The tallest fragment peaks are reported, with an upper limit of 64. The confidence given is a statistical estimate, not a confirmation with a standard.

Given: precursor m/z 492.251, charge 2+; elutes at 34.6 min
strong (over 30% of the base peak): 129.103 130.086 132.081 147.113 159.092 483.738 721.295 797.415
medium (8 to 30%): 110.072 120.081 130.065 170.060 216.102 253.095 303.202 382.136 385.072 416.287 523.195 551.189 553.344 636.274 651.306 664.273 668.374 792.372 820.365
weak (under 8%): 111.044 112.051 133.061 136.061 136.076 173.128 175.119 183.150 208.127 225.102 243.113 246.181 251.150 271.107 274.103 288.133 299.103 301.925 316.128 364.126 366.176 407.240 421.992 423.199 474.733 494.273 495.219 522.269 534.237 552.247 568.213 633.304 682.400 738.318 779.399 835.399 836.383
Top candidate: WEDHLGVK (very high, 99%)
Modifications: none
Calculated monoisotopic mass: 982.4872 Da
Share of listed intensity explained: 55%
Bonds covered: 7 of 7
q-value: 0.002
Measured neutral mass: 982.487 Da
Cleavage: one end was not made by the enzyme
Order not shown by the fragments: none
Peak labels: 110.072: imm(H), 129.103: y1-H2O, 130.086: y1-NH3, 147.113: y1, 159.092: imm(W), 246.181: y2, 251.150: int. HL, 288.133: a2, 303.202: y3, 316.128: b2, 364.126: int. EDH-H2O, 366.176: int. DHL, 382.136: int. EDH, 407.240: int. HLGV, 416.287: y4, 423.199: int. DHLG, 483.738: p-NH3++, 495.219: int. EDHL, 553.344: y5, 568.213: b4, 668.374: y6, 738.318: b6, 779.399: y7-H2O, 797.415: y7

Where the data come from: Proteins were subjected to digestion with trypsin. MS instrument: Q Exactive | fragmentation: HCD.